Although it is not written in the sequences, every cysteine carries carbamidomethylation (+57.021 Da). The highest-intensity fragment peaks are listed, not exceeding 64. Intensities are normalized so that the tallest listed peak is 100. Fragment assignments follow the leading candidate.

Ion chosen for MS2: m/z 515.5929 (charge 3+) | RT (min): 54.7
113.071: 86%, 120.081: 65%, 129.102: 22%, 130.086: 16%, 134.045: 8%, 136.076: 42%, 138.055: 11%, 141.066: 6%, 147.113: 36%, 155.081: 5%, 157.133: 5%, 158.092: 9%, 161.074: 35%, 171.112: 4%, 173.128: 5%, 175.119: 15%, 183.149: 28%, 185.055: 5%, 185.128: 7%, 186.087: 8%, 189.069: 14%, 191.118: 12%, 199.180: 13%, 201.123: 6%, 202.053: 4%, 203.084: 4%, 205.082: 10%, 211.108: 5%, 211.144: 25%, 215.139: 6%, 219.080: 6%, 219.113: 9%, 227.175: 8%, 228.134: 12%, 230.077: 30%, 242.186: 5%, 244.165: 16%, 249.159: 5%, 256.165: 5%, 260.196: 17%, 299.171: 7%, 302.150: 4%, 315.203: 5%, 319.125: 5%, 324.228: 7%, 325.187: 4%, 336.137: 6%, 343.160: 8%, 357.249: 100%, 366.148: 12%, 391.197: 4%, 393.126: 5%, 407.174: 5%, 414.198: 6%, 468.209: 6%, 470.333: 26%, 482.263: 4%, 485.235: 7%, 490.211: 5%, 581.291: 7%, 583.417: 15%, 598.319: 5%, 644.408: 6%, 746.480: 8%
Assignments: y1 +K = 147.113 | y2 +L = 260.196 | y3 +P = 357.249 | y4 +L = 470.333 | y5 +L = 583.417 | y6 +Y = 746.480 | b2 +GM = 189.069 | b3 +F = 336.137 | b4 +A = 407.174 | y1-H2O = 129.102 | y1-NH3 = 130.086 | y2-H2O = 242.186 | a2 = 161.074 | internal LP-CO = 183.149 | internal FA-CO = 191.118 | internal LL-CO = 199.180 | internal AM = 203.084 | internal LP = 211.144 | internal FA = 219.113 | internal LL = 227.175 | internal LLP = 324.228 | internal NYL = 391.197 | internal MM[Oxidation]N = 393.126 | immonium F = 120.081 | immonium Y = 136.076
Interpretation: GMFAMM[Oxidation]NYLLPLK
Estimated confidence: weak, 55%
Alternatives: GMFAM[Oxidation]MNYLLPLK, weak, 45%
The peaks do not settle the modification site.
Protein's organism: Aliivibrio salmonicida; Observed mass: 1543.757 Da

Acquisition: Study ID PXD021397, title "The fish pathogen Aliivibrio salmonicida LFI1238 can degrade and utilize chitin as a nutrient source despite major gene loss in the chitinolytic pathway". The analysed material came from Aliivibrio salmonicida LFI1238. The proteins underwent trypsin digestion. MS/MS on Q Exactive, fragmentation by HCD.